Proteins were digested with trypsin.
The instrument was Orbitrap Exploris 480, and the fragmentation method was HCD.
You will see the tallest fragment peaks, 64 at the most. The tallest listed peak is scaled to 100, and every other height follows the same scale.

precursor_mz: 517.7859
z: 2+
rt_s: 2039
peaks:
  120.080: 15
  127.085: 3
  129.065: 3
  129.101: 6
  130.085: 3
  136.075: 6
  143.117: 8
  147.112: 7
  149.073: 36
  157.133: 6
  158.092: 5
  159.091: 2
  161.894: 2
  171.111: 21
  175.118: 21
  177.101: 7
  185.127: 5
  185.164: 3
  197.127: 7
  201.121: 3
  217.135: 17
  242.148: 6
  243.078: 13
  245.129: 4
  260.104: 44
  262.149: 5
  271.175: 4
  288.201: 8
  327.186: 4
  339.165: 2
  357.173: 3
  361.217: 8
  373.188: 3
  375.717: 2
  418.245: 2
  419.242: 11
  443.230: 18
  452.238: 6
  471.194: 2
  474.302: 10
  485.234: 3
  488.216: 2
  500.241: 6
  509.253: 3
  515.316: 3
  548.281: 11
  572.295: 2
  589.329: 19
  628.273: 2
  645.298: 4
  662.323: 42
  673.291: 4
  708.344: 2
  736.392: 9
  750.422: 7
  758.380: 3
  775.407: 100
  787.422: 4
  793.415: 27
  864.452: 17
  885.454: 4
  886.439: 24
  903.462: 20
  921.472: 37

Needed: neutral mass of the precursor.
1033.557 Da, from (m/z − 1.00728) × 2.

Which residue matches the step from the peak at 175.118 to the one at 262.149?
gap=87.031; residue=serine (S); residue mass=87.032

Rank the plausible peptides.
LGAGFDIVSR, near certain

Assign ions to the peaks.
175.12 → y1
262.15 → y2
361.22 → y3
474.30 → y4
589.33 → y5
736.39 → y6
793.42 → y7
864.45 → y8
921.47 → y9
171.11 → b2
242.15 → b3
158.09 → y1-NH3
572.30 → y5-NH3
775.41 → y7-H2O
903.46 → y9-H2O
452.24 → y9-H2O^2
143.12 → a2
129.07 → int(GA)
120.08 → immonium F

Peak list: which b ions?
b2 and b3.

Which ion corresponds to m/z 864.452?
What appears at m/z 864.452 is y8, namely the last 8 residues (AGFDIVSR), charge 1+.